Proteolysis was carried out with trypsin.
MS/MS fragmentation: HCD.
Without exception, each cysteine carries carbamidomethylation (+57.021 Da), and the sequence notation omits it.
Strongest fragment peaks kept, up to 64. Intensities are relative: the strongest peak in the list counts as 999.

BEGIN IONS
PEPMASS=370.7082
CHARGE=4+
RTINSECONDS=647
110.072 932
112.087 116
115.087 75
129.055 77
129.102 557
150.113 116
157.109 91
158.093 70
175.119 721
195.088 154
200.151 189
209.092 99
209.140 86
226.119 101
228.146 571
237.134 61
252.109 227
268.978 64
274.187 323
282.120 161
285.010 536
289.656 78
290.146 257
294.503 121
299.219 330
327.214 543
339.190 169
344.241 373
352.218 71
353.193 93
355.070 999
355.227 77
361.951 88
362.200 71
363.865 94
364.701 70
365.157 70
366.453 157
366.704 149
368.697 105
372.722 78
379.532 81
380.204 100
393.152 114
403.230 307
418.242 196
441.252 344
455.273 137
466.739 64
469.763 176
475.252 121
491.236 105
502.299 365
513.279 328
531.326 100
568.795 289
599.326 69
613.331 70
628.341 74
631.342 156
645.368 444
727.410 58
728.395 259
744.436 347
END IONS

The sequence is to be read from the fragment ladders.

The precursor m/z of 370.7082 at charge 4+ translates to a neutral mass of 1478.804 Da.

y ions, from the C-terminus, starting at water plus a proton (19.018):
y1 175.119: +156.101 = R
y2 290.146: +115.027 = D
y3 418.242: +128.096 = K
y4 531.326: +113.084 = L/I
y5 645.368: +114.042 = N
y6 744.436: +99.068 = V
What is left from the last y ion to MH+: 735.37 = a gap (residues unknown)

From a start of one proton (1.007), the b ions read from the N-terminal end:
b2 228.146: +227.139 = perhaps A + R, or L/I + N, or Q + V (order unknown)
b3 327.214: +99.068 = V
b4 455.273: +128.059 = Q
b6 599.326: +144.053 = perhaps G + S (order unknown)

Across the two ladders, b 599.326 to the complement of y 744.436: 137.06 = H

What the steps support is [227.139]VQ[144.053]HVNLKDR; they leave the rest open. Mass does not tell L from I, so L stands for either.

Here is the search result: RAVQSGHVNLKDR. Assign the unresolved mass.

The gap of 227.139 is RA, calculated 227.138.
The gap of 144.053 is SG, calculated 144.053.
Total: 1478.807 Da calculated, 1478.804 Da from the precursor.

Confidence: almost certain
Fragment ions: 110.07: immonium H, 175.12: y1+, 228.15: b2+, 327.21: b3+, 645.37: y5+, 744.44: y6+, 441.25: y7++, 299.22: a3+, 513.28: y9++, 568.80: y10-NH3++, 290.15: y2+, 418.24: y3+, 200.15: a2+, 469.76: y8++, 282.12: internal SGH, 366.45: parent-NH3++++, 195.09: internal GH, 366.70: parent-NH3++++ iso1, 455.27: b4+, 294.50: y7+++, 475.25: b9++, 112.09: immonium R-NH3, 368.70: b7++, 531.33: y4+, 157.11: y1-H2O+, 209.14: internal HV-CO, 372.72: y6++, 628.34: y5-NH3+, 158.09: y1-NH3+, 599.33: b6+, 466.74: b9-NH3++, 237.13: internal HV, 727.41: y6-NH3+